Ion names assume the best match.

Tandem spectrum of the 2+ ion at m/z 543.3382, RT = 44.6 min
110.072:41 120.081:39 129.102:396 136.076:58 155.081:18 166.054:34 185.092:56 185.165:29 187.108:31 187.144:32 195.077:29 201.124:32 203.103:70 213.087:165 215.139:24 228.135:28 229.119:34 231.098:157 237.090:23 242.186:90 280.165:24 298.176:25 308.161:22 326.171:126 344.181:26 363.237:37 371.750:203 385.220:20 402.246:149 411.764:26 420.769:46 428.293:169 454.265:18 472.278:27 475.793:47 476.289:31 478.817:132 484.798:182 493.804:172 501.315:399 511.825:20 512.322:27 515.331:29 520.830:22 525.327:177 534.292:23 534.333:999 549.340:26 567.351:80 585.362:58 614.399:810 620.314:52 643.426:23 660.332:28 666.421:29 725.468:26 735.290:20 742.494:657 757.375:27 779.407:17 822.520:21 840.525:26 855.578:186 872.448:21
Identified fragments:
- 402.246: y3 +RQV
- 501.315: y4 +V
- 614.399: y5 +L
- 742.494: y6 +K
- 371.750: y6++
- 855.578: y7 +I
- 428.293: y7++
- 478.817: y8++ +T
- 231.098: b2 +ET
- 344.181: b3 +I
- 472.278: b4 +K
- 585.362: b5 +L
- 840.525: b7 +VR
- 420.769: b7++
- 484.798: b8++ +Q
- 228.135: y2-H2O
- 229.119: y2-NH3
- 385.220: y3-NH3
- 725.468: y6-NH3
- 363.237: y6-NH3++
- 213.087: b2-H2O
- 326.171: b3-H2O
- 454.265: b4-H2O
- 567.351: b5-H2O
- 666.421: b6-H2O
- 822.520: b7-H2O
- 411.764: b7-H2O++
- 475.793: b8-H2O++
- 476.289: b8-NH3++
- 203.103: a2
- 534.333: precursor-H2O++
- 187.144: internal TI-CO
- 215.139: internal TI
- 242.186: internal IK
Proposed sequence: ETIKLVRQV, 99%
Chemical formula: C48H88N14O14; Error: +1.3 ppm; Matched intensity: 77%; Bonds covered: 8 of 8; Neutral mass: 1084.662 Da

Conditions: The sample under study is from Homo sapiens. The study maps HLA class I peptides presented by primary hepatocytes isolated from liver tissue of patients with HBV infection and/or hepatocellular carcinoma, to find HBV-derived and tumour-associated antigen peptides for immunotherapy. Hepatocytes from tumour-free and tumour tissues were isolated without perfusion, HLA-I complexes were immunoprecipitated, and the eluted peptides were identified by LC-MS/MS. The sample: extract: HLA-I bound peptides (immunoprecipitation). No enzymatic digestion preceded the measurement of these peptides. Acquired on Orbitrap Fusion Lumos with HCD.